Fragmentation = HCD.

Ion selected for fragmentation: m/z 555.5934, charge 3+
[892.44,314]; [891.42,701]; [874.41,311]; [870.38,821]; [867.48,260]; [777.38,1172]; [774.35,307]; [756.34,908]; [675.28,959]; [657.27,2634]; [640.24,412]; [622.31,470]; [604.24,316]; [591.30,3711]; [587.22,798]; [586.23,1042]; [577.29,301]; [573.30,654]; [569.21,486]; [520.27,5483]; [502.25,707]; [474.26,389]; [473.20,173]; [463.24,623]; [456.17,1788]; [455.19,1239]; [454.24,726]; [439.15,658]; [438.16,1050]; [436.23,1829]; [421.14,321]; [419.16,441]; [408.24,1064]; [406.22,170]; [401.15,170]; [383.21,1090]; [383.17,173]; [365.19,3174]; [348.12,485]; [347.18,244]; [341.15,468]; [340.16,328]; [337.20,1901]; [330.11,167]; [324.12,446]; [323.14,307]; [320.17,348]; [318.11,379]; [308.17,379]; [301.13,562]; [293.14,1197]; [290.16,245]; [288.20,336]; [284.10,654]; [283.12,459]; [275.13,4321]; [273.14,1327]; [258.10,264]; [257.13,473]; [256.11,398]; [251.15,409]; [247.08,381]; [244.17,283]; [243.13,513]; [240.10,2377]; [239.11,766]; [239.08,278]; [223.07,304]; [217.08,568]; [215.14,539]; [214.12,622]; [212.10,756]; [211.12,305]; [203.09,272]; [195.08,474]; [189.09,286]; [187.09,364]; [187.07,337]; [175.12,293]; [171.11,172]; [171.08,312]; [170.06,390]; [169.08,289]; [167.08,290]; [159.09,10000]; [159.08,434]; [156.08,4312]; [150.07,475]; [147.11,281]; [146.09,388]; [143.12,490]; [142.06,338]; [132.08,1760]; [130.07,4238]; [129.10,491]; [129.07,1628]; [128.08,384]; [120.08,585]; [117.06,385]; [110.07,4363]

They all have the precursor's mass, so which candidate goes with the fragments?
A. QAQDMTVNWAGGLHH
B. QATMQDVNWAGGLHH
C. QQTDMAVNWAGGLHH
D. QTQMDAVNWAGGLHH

Candidate C, QQTDMAVNWAGGLHH. Matches (b and y ions) = 10 for A, 10 for B, 13 for C and 11 for D.

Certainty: 99%
Marked peaks: 110.07 is H immonium | 129.07 is int(AG) | 143.12 is int(AV-CO) | 156.08 is y1 | 159.09 is W immonium | 171.11 is int(AV) | 189.09 is int(TD-CO) | 203.09 is int(MA) | 214.12 is int(VN) | 217.08 is int(TD) | 239.11 is b2-H2O | 240.10 is b2-NH3 | 247.08 is int(DM) | 251.15 is int(LH) | 257.13 is b2 | 273.14 is int(NW-CO) | 275.13 is y2-H2O | 293.14 is y2 | 301.13 is int(NW) | 308.17 is int(GLH) | 318.11 is int(DMA) | 330.11 is int(TDM-H2O) | 340.16 is b3-H2O | 341.15 is b3-NH3 | 348.12 is int(TDM) | 365.19 is int(GGLH) | 406.22 is y3 | 419.16 is int(TDMA) | 455.19 is b4-H2O | 456.17 is b4-NH3 | 463.24 is y4 | 473.20 is b4 | 520.27 is y5 | 586.23 is b5-H2O | 587.22 is b5-NH3 | 591.30 is y6 | 604.24 is b5 | 657.27 is b6-H2O | 675.28 is b6 | 756.34 is b7-H2O | 774.35 is b7 | 777.38 is y7 | 870.38 is b8-H2O | 874.41 is y8-NH3 | 891.42 is y8